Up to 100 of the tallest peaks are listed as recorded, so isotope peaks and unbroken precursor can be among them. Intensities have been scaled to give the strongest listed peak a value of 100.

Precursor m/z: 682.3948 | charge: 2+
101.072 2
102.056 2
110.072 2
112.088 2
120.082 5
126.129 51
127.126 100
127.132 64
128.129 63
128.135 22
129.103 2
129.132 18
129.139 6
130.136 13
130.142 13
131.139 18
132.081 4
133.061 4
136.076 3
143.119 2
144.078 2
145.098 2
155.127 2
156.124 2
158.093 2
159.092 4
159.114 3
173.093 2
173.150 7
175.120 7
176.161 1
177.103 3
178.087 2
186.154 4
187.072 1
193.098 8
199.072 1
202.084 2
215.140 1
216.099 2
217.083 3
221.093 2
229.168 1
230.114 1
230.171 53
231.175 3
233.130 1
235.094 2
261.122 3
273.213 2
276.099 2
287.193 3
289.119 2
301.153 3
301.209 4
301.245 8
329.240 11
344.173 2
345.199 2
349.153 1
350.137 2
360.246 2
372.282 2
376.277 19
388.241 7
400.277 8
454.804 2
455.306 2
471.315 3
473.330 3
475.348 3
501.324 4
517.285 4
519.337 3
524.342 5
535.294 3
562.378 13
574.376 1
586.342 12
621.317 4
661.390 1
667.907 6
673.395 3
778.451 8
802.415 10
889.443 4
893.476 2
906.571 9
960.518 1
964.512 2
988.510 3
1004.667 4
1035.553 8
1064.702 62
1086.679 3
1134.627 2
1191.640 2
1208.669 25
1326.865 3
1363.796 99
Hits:
#1 [+229.1629]-VAADTDSVK[+229.1629] (prob. 99%)
Modified residues: a TMT 6/10/11-plex tag on the N-terminus and a TMT 6/10/11-plex tag on K9
Calculated monoisotopic mass: 1362.7760 Da
Precursor mass error: -0.7 ppm
Matched intensity: 70%
Bond coverage: 7 of 8
From protein: ABC transporter substrate-binding protein (H16_A1399, Q0KBT6)
Protein positions: 246-254
Specificity: one end was not made by the enzyme
Fragment assignments:
reporter	127.126
precursor+	1363.796
reporter	127.132
reporter	128.129
cleaved tag	230.171
reporter	126.129
reporter	128.135
y1+	376.277
reporter	129.132
reporter	131.139
y3+	562.378
reporter	130.142
reporter	130.136
b4+	586.342
b1+	329.240
b6+	802.415
y8+	1035.553
b2+	400.277
y5+	778.451
a1+	301.245
reporter	129.139
b7+	889.443
b3+	471.315
cleaved tag iso1	231.175
precursor-H2O++	673.395
b8+	988.510
y2+	475.348
y7+	964.512
y6+	893.476
a2+	372.282
a8+	960.518

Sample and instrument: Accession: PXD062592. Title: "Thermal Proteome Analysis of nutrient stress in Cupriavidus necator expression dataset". The sample was taken from Cupriavidus necator H16. Experimental condition: strain: H16; material: cells. Digested with trypsin. The experiment used Q Exactive as its mass spectrometer. Fragment m/z values are singly charged equivalents where a charge could be assigned, and as recorded otherwise.